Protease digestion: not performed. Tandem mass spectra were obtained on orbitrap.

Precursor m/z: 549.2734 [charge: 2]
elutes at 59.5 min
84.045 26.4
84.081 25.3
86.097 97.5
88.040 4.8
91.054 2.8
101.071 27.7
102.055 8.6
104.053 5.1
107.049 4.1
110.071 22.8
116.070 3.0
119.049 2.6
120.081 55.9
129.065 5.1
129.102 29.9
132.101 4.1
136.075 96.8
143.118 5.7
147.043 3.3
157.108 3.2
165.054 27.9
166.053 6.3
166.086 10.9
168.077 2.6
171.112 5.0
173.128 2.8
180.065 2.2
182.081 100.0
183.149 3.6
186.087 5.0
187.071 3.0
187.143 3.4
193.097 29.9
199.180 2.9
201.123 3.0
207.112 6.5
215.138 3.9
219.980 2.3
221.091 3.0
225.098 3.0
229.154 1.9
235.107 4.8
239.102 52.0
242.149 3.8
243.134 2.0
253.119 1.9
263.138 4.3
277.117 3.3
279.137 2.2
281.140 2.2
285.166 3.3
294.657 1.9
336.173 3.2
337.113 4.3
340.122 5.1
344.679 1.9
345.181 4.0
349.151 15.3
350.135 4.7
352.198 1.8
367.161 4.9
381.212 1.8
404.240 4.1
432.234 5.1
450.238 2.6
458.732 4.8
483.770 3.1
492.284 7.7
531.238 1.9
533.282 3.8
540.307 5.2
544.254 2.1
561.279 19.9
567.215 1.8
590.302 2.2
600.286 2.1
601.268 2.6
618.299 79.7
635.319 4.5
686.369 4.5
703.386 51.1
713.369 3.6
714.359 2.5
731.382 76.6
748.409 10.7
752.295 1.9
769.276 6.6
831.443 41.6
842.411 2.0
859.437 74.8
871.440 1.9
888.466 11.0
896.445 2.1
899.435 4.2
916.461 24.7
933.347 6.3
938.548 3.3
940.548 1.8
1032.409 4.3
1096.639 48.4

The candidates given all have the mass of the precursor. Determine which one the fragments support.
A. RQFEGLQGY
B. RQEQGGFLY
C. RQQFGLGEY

Answer: A
Matches among the b and y ions: 12 for A, 4 for B and 4 for C.

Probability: 0.99
Fragment assignments: y1 = 182.081, imm(L/I) = 86.097, imm(Y) = 136.075, b5 = 618.299, b6 = 731.382, b7 = 859.437, imm(F) = 120.081, y2 = 239.102, a6 = 703.386, a7 = 831.443, imm(Q) = 101.071, imm(E-H2O) = 84.045, b8 = 916.461, b4 = 561.279, y3-H2O = 349.151, a8 = 888.466, imm(E) = 102.055, int GL-CO = 143.118, b3 = 432.234, int QG = 186.087, int GL = 171.112, y3 = 367.161, b8^2+ = 458.732, y3-NH3 = 350.135, b8-NH3 = 899.435, a3 = 404.240, int LQ = 242.149, a4 = 533.282, b6-H2O = 713.369, int FE = 277.117, b2 = 285.166, int EG = 187.071, y2-H2O = 221.091, b5-NH3 = 601.268, b6-NH3 = 714.359, a5 = 590.302, b4^2+ = 281.140, b5-H2O = 600.286, b4-NH3 = 544.254, b7-NH3 = 842.411